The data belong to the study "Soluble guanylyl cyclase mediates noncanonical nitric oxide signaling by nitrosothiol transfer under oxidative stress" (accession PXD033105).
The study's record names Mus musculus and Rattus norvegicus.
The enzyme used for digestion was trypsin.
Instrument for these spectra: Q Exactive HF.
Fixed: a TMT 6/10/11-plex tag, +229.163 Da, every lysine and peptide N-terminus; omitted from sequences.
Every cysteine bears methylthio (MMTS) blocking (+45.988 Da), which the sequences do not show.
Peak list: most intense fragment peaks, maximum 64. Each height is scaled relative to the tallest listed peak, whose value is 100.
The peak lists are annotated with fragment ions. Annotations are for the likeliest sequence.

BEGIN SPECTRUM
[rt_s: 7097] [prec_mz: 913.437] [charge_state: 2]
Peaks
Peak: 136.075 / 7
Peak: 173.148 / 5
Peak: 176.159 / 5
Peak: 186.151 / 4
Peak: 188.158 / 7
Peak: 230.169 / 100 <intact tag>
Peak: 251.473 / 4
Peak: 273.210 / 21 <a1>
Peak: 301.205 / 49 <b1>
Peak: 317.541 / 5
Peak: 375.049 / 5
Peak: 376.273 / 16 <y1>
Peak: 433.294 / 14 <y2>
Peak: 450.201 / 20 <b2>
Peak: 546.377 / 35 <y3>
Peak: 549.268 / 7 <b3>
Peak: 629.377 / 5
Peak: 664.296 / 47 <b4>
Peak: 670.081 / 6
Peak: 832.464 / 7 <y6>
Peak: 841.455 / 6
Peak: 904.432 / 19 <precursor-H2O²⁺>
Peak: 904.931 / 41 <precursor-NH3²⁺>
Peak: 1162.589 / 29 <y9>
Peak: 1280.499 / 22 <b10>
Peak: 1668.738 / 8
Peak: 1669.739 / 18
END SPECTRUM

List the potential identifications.
ACVDSNENGDLGK 0.99

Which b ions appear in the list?
b1, b2, b3, b4 and b10.

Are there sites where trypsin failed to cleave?
No.

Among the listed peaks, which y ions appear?
y1, y2, y3, y6 and y9.